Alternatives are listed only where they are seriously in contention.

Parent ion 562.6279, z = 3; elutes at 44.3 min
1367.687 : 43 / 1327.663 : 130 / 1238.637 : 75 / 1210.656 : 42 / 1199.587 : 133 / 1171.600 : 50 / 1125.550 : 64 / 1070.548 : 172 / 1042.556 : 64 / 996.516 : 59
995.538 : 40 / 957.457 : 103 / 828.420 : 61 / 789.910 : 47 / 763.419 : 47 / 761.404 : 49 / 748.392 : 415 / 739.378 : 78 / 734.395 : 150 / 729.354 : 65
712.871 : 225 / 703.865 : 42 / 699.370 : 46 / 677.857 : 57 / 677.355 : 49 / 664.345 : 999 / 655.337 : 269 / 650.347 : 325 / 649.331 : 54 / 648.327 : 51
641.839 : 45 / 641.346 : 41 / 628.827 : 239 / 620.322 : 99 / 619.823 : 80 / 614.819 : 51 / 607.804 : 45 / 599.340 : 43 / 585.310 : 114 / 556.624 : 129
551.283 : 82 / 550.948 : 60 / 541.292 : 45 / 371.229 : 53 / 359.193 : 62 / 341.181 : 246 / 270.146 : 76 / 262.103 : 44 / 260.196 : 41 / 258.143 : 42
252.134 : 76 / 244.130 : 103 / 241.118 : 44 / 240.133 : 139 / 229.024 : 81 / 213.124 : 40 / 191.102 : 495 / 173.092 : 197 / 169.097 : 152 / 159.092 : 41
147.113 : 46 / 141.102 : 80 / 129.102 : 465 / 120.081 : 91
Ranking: {"KEIEVLERGDSAPATA": "very high"}
Molecular formula: C71H120N20O27; Calculated mass: 1684.8632 Da; Protein match: Paralemmin-1 (PALM, O75781); Residues: 93-108; Organism: Homo sapiens; Order taken from the database: K1-E2, E4-V5, L6-D10, T15-A16
Identified fragments: {"191.102": "y2", "359.193": "y4", "258.143": "b2", "371.229": "b3", "599.340": "b5", "585.310": "b10²⁺", "628.827": "b11²⁺", "664.345": "b12²⁺", "712.871": "b13²⁺", "748.392": "b14²⁺", "173.092": "y2-H2O", "244.130": "y3-H2O", "341.181": "y4-H2O", "240.133": "b2-H2O", "241.118": "b2-NH3", "1238.637": "b11-H2O", "619.823": "b11-H2O²⁺", "655.337": "b12-H2O²⁺", "703.865": "b13-H2O²⁺", "739.378": "b14-H2O²⁺", "789.910": "b15-H2O²⁺", "556.624": "precursor-H2O³⁺", "141.102": "int. AP-CO", "169.097": "int. AP", "252.134": "int. PAT-H2O", "270.146": "int. PAT", "620.322": "b11-H2O²⁺ M+1"}

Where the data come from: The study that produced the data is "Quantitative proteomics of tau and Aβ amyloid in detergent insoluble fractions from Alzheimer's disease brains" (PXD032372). Organism(s): Homo sapiens. Experimental condition: material: frontal cortex; clinical group: Alzheimer's disease. Protease for the digest: Lys-N. Instrument: Orbitrap Eclipse (fragmentation by HCD).